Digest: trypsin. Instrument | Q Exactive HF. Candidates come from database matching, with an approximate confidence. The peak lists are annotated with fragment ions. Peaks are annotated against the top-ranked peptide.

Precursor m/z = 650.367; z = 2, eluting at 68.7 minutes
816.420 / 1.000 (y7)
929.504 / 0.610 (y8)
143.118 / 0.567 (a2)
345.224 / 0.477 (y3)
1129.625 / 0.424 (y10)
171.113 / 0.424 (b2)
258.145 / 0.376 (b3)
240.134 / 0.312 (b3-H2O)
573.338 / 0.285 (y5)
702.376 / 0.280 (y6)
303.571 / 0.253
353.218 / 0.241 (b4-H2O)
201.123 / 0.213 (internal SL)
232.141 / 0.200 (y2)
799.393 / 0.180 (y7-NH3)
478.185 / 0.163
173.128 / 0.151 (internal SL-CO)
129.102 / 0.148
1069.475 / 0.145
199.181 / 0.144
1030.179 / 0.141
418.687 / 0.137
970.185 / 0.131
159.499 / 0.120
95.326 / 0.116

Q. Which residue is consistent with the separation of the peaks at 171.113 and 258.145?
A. For a gap of 87.032, the match is serine (S), with residue mass 87.032.

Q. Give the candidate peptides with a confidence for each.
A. AVSLINEIDIGR
Probability: 99%

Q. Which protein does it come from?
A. COMM domain containing 10 (COMMD10, A4FUB5), residues 18 to 29.

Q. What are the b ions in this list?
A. b2 and b3.

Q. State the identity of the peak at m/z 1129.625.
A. The peak at m/z 1129.625 is assigned to y10, which represents the last 10 residues (SLINEIDIGR), charge 1+.